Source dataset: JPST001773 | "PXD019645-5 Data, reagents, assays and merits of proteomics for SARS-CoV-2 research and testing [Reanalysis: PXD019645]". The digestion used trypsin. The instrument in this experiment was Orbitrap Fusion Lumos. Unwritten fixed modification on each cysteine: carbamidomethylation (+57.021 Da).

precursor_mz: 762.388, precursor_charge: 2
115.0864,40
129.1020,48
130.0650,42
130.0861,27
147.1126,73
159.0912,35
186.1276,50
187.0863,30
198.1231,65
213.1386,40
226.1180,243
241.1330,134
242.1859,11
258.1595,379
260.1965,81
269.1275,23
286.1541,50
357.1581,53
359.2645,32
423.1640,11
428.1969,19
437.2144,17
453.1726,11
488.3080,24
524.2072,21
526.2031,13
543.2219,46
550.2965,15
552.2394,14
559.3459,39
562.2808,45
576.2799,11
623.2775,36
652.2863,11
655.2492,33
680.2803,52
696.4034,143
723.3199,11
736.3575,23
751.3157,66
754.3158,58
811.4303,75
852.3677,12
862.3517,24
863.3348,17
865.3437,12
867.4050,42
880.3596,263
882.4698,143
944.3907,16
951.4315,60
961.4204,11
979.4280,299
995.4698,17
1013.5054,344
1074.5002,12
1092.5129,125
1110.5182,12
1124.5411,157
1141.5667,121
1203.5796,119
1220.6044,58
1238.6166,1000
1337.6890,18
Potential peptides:
* WVPQMADHAEVLK (99%)
Molecular formula: C69H106N18O19S
Theoretical neutral mass: 1522.7602 Da
Share of listed intensity explained: 66%
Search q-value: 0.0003
Residues the ladder does not order: none
Peak labels: 147.1126 y1; 260.1965 y2; 359.2645 y3; 488.3080 y4; 559.3459 y5; 696.4034 y6; 811.4303 y7; 882.4698 y8; 1013.5054 y9; 1141.5667 y10; 1238.6166 y11; 1337.6890 y12; 286.1541 b2; 129.1020 y1-H2O; 130.0861 y1-NH3; 242.1859 y2-H2O; 1124.5411 y10-NH3; 562.2808 y10-H2O++; 1220.6044 y11-H2O; 258.1595 a2; 198.1231 internal-PQ-CO; 226.1180 internal-PQ; 357.1581 internal-PQM; 428.1969 internal-PQMA; 437.2144 internal-HAEV; 453.1726 internal-DHAE; 543.2219 internal-PQMAD; 680.2803 internal-PQMADH; 159.0912 imm(W)